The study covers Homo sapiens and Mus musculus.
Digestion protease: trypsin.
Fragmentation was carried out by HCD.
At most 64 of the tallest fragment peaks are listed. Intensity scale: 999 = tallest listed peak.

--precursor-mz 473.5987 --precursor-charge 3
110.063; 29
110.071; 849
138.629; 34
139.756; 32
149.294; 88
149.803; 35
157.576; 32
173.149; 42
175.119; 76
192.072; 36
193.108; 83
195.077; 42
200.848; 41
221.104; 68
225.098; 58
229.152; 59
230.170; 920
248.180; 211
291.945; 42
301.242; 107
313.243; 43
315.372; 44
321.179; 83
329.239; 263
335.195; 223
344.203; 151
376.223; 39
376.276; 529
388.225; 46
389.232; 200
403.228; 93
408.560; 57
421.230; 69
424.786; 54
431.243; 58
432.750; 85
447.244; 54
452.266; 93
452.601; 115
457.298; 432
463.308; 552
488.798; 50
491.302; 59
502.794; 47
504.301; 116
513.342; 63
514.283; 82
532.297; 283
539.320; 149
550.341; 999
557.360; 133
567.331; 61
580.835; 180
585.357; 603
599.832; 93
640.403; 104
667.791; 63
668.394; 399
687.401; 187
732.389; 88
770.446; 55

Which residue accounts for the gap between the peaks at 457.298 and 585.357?
The residue mass of glutamine (Q) is 128.059, which matches the gap of 128.059.

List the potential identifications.
[TMT6plex]-VQQM[Oxidation]HSSK[TMT6plex] (99%)

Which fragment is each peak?
376.28 = y1+ +K[TMT6plex] | 463.31 = y2+ +S | 550.34 = y3+ +S | 687.40 = y4+ +H | 344.20 = y4++ | 329.24 = b1+ +[TMT6plex]-V | 457.30 = b2+ +Q | 585.36 = b3+ +Q | 732.39 = b4+ +M[Oxidation] | 335.20 = y4-H2O++ | 668.39 = b4-CH4SO+ | 301.24 = a1+ | 557.36 = a3+ | 452.27 = prec-CH4SO+++ | 225.10 = HS internal | 110.07 = Imm-H | 230.17 = intact tag | 452.60 = prec-CH4SO+++ 13C

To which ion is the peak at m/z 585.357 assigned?
The annotation at m/z 585.357 is b3+, which stands for the first 3 residues (VQQ), charge 1+.

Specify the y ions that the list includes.
y1, y2, y3 and y4.

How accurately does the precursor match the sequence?
The error is -0.7 ppm, given a calculated m/z of 473.5991.

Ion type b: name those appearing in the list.
b1, b2, b3 and b4.